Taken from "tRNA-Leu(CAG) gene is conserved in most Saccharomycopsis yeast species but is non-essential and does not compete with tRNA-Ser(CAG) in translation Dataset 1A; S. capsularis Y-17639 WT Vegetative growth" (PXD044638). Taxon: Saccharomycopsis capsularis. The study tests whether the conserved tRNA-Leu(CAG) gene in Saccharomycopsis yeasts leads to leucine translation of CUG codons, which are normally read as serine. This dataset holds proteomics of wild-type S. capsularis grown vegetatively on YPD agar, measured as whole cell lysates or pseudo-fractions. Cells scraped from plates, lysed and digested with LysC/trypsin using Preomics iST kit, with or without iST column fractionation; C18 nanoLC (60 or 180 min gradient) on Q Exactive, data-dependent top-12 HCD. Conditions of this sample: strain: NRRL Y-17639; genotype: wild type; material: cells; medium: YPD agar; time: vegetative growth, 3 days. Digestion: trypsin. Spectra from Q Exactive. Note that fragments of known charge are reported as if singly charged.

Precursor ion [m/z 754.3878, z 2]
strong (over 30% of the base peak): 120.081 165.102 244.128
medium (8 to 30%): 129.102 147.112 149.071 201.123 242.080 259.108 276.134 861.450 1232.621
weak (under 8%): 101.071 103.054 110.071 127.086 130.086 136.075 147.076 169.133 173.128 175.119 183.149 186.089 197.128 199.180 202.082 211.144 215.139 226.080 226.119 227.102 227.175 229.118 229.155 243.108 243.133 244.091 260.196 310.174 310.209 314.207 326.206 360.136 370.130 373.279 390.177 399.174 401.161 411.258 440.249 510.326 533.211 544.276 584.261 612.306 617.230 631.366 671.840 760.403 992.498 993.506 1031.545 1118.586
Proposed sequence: FQNSGLTEEELLK (confidence 0.99)
PTMs: none
Chemical formula: C66H106N16O24
Calculated monoisotopic mass: 1506.7566 Da
Mass error: +3.0 ppm
Bonds covered: 9 of 12
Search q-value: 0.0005
Stretches of unproven order: F1-Q2, G5-L6
Marked peaks:
120.08,imm F
276.13,b(2)
259.11,b(2)-NH3
1232.62,y(11)
861.45,y(7)
147.11,y(1)
129.10,y(1)-H2O
260.20,y(2)
1118.59,y(10)
130.09,y(1)-NH3
202.08,NS internal
373.28,y(3)
215.14,LT internal
1031.55,y(9)
243.13,EL internal
199.18,LL-CO internal
101.07,imm Q
760.40,y(6)
631.37,y(5)
227.18,LL internal
197.13,LT-H2O internal
390.18,b(3)
243.11,QN internal
671.84,y(12)-H2O++
360.14,TEE internal